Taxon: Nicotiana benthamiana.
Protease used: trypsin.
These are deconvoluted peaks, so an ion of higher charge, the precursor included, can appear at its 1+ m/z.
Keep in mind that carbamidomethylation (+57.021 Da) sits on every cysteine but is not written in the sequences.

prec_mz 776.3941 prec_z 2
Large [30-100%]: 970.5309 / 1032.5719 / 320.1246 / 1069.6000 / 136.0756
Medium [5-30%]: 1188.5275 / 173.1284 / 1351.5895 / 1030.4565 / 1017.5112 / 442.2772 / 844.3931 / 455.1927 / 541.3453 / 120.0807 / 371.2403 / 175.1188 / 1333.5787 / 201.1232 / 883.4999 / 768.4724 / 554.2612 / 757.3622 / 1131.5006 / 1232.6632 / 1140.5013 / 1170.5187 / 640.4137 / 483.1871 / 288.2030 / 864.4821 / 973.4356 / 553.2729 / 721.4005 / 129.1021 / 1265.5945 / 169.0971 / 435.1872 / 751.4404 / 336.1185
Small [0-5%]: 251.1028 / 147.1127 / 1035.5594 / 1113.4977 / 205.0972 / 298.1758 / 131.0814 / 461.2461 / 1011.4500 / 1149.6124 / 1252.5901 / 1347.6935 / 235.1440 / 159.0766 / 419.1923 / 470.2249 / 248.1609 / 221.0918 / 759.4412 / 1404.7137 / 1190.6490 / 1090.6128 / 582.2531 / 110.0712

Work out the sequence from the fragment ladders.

Charge 2+ and m/z 776.3941 put the neutral mass of the precursor at 1550.774 Da.

The y series is read from the C-terminus and starts from water plus a proton (19.018):
y1 175.1188: +156.1010 = R
y3 371.2403: +196.1215 = tentatively P + V, order unknown
y4 442.2772: +71.0369 = A
y5 541.3453: +99.0681 = V
y6 640.4137: +99.0684 = V
y7 768.4724: +128.0587 = Q
y8 883.4999: +115.0275 = D
y9 970.5309: +87.0310 = S
y10 1069.6000: +99.0691 = V
y11 1232.6632: +163.0632 = Y
y12 1347.6935: +115.0303 = D
y13 1404.7137: +57.0202 = G
Between the last y ion and the whole peptide (MH+): 147.07 = F

Reading from the N-terminal end, the b series starts at a proton (1.007):
b2 205.0972: +204.0899 = tentatively F + G, order unknown
b3 320.1246: +115.0274 = D
b4 483.1871: +163.0625 = Y
b5 582.2531: +99.0660 = V
b? 1011.4500: +429.1969 = unidentified residues

Sequence with mass gaps: FGDYVSDQVVA(196.1215 Da)R.

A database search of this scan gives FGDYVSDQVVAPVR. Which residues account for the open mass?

196.1215 Da is PV, whose residues add up to 196.121.
The peptide's calculated mass is 1550.773 Da.

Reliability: 99%
Explained peaks: [(970.53, "y9"), (320.12, "b3"), (1069.60, "y10"), (136.08, "immonium Y"), (442.28, "y4"), (455.19, "a4"), (541.35, "y5"), (120.08, "immonium F"), (371.24, "y3"), (175.12, "y1"), (883.50, "y8"), (768.47, "y7"), (554.26, "a5"), (1232.66, "y11"), (640.41, "y6"), (483.19, "b4"), (169.10, "int(AP)"), (435.19, "int(GDYV)"), (751.44, "y7-NH3"), (336.12, "int(GDY)"), (205.10, "b2"), (1011.45, "b9"), (1347.69, "y12"), (1404.71, "y13"), (582.25, "b5")]